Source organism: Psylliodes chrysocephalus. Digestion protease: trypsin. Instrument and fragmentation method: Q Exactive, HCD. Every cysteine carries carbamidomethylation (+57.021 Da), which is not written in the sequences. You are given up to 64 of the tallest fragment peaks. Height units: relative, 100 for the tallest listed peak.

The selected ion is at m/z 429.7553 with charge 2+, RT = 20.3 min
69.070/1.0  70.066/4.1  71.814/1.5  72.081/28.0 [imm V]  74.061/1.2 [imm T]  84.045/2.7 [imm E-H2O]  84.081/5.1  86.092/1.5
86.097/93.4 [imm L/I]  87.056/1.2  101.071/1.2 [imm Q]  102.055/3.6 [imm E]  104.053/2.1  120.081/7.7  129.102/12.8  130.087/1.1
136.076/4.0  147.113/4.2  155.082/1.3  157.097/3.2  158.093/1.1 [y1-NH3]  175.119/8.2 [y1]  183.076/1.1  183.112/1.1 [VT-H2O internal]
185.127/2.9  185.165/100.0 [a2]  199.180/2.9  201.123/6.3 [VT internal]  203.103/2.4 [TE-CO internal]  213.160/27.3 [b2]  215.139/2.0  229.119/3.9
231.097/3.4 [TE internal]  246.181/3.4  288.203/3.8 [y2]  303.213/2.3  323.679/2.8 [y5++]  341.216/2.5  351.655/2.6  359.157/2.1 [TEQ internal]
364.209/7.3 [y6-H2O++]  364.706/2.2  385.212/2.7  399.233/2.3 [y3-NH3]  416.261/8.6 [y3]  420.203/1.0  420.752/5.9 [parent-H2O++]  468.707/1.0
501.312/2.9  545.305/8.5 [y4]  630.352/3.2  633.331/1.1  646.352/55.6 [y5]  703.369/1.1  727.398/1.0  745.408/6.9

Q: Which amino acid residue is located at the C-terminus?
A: Arginine, symbol R.

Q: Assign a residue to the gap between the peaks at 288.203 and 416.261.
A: The distance between the peaks is 128.058, which fits the residue mass of glutamine (Q), 128.059.

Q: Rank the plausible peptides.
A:
1. LVTEQLR 0.99

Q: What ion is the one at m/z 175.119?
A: m/z 175.119 is due to y1, that is, the last residue (R), charge 1+.

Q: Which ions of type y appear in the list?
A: y1, y2, y3, y4 and y5.

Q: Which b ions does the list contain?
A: b2.

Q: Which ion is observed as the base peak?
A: m/z 185.165 is identified as a2, representing the first 2 residues (LV), charge 1+, minus CO.